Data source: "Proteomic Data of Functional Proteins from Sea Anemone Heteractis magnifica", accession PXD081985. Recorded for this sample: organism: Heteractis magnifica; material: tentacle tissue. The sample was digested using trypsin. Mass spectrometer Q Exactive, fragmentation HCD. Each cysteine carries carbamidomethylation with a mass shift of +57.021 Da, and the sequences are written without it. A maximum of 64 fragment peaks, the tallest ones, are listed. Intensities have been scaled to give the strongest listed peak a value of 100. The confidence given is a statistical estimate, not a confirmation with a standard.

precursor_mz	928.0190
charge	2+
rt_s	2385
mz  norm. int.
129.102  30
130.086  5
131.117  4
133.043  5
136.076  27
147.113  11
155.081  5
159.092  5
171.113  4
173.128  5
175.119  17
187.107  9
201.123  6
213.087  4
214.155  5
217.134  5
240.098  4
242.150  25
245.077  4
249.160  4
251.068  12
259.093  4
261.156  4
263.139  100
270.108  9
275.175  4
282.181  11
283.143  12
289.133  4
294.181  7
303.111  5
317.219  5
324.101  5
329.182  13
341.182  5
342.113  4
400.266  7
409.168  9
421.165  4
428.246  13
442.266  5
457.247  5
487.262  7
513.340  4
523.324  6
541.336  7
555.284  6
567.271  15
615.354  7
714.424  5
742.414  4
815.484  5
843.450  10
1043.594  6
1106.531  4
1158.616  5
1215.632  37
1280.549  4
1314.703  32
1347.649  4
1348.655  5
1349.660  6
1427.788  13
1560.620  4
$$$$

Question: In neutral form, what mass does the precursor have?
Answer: By the relation M = (m/z − 1.00728) × 2, M is 1854.023 Da.

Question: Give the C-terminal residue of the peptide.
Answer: Arginine, i.e. R.

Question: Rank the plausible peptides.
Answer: VSIQIVGDDLTVTNPKR
Posterior probability: 0.99

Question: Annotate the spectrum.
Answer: y_11 (1215.632), y_12 (1314.703), y_1 (175.119), b_4 (428.246), y_13 (1427.788), int(SIQ) (329.182), b_3-H2O (282.181), b_2 (187.107), y_3 (400.266), y_5 (615.354), b_5 (541.336), y_9 (1043.594), b_5-H2O (523.324), y_7 (815.484), y_6 (714.424), int(SIQI) (442.266), y_10 (1158.616), a_5 (513.340)

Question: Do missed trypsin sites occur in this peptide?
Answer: Missed cleavage count: 1; located after K16.